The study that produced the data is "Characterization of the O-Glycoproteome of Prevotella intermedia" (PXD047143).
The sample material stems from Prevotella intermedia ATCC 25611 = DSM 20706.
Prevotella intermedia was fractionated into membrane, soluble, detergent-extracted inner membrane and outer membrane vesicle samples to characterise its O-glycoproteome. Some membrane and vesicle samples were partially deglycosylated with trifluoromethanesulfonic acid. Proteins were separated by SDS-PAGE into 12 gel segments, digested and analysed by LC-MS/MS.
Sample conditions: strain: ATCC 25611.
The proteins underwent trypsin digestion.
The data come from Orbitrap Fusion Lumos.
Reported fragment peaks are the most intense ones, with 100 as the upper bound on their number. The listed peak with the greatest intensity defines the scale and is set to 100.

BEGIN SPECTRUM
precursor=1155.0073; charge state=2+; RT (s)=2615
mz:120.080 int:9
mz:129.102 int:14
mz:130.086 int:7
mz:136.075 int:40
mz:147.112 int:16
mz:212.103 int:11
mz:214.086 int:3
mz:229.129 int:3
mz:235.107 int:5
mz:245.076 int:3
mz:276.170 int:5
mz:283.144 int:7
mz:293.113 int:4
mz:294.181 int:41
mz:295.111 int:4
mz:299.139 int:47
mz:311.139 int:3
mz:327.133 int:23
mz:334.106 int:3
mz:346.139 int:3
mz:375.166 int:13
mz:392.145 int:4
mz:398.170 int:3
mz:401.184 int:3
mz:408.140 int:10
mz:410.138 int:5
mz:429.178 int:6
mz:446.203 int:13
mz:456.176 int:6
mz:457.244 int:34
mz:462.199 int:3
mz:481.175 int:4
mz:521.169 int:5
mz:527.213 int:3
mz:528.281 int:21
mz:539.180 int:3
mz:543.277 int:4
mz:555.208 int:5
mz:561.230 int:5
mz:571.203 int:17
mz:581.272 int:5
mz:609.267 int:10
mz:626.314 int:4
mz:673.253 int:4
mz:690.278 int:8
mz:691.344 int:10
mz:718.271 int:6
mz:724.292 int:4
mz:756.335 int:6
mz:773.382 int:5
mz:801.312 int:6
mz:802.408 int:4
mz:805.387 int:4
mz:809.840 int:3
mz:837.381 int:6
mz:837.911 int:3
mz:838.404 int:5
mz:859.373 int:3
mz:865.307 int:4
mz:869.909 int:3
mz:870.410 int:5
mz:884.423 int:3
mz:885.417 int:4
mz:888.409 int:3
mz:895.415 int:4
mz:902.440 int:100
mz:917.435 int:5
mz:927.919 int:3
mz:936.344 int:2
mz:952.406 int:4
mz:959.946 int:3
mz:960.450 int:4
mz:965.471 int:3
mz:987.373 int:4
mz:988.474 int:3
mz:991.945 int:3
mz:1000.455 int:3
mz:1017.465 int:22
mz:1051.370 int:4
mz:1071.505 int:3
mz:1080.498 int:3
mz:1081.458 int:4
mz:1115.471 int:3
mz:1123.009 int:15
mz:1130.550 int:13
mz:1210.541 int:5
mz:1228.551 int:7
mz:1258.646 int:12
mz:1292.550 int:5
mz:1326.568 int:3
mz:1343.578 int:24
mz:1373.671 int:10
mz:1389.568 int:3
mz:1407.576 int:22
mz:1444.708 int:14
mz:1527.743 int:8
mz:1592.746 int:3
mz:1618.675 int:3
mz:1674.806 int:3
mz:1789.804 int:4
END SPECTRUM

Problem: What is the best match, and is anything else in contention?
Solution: YYEDFM(+15.99)ADKLDPNYAYFK 0.99

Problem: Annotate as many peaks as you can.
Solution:
ion	m/z
y1	147.112
y2	294.181
y3	457.244
y4	528.281
y5	691.344
y6	805.387
y7	902.440
y8	1017.465
y9	1130.550
y10	1258.646
y11	1373.671
y12	1444.708
y14^2	869.909
y16^2	991.945
b2	327.133
b3	456.176
b4	571.203
b5	718.271
b6	865.307
b7	936.344
b8	1051.370
b10	1292.550
b11	1407.576
b13	1618.675
b13^2	809.840
y1-18	129.102
y1-17	130.086
y2-18	276.170
y7-17	885.417
y13-64	1527.743
y14-64	1674.806
y14-64^2	837.911
y16-64^2	959.946
b6-64	801.312
b8-64	987.373
b9-64	1115.471
b10-64	1228.551
b11-64	1343.578
b11-18	1389.568
a2	299.139
a5	690.278
parent-64^2	1123.009
internal PN	212.103
internal YA	235.107
internal ED	245.076
internal YF-28	283.144
internal YE	293.113
internal FM(+15.99)	295.111
internal YF	311.139
internal M(+15.99)AD	334.106
internal PNY	375.166
internal EDF	392.145
internal YAY	398.170
internal YED	408.140
internal DFM(+15.99)	410.138
internal PNYA	446.203
internal M(+15.99)ADK	462.199
internal DFM(+15.99)A	481.175
internal EDFM(+15.99)	539.180
internal YEDF	555.208
internal PNYAY	609.267
internal PNYAYF	756.335
imm(F)	120.080
imm(Y)	136.075
y14^2 M+1	870.410
y16-64^2 M+1	960.450